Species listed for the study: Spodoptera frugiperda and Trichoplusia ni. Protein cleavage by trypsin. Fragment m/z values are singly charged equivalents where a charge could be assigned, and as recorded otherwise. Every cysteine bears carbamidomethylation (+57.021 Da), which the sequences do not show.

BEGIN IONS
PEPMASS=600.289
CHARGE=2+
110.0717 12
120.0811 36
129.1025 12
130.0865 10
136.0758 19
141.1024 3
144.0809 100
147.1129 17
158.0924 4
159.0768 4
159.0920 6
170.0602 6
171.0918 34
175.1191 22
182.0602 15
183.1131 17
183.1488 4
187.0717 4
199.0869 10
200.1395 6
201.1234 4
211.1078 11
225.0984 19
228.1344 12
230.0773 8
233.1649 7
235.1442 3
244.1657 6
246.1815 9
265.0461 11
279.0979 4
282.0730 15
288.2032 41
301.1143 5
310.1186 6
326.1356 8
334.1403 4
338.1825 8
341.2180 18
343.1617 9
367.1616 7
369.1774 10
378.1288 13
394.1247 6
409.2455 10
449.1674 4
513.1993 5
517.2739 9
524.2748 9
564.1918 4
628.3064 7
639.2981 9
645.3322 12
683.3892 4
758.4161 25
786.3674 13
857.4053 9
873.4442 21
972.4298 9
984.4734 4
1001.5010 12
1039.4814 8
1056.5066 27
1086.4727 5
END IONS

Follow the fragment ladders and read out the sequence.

The precursor ion at m/z 600.289 carries charge 2+, so its neutral mass is 1198.563 Da.

y series, C-terminal end first, starting from the mass of water plus a proton (19.018):
y1 147.1129: +128.0951 = K
y2 246.1815: +99.0686 = V
y3 409.2455: +163.0640 = Y
y4 524.2748: +115.0293 = D
y5 639.2981: +115.0233 = D
y6 786.3674: +147.0693 = F
y7 857.4053: +71.0379 = A
y8 972.4298: +115.0245 = D
y9 1086.4727: +114.0429 = N
Delta (MH+ - last y): 113.10 = L/I

b ladder from the N-terminus, baseline proton = 1.007:
b2 228.1344: +227.1271 = perhaps A + R, or L/I + N, or Q + V (order unknown)
b3 343.1617: +115.0273 = D

The peptide matched here is LNDAFDDYVK; its mass is calculated as 1198.551 Da. Caveat: nothing in these steps tells L from I.

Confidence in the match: highly likely, 90%
Peak labels: y1 = 147.1129 | y2 = 246.1815 | y3 = 409.2455 | y4 = 524.2748 | y5 = 639.2981 | y6 = 786.3674 | y7 = 857.4053 | y8 = 972.4298 | y9 = 1086.4727 | b2 = 228.1344 | b3 = 343.1617 | y1-H2O = 129.1025 | y1-NH3 = 130.0865 | b2-NH3 = 211.1078 | b3-NH3 = 326.1356 | a2 = 200.1395 | internal NDA = 301.1143 | internal DAF = 334.1403 | internal FDD = 378.1288 | internal DDY = 394.1247 | internal DAFD = 449.1674 | Imm-F = 120.0811 | Imm-Y = 136.0758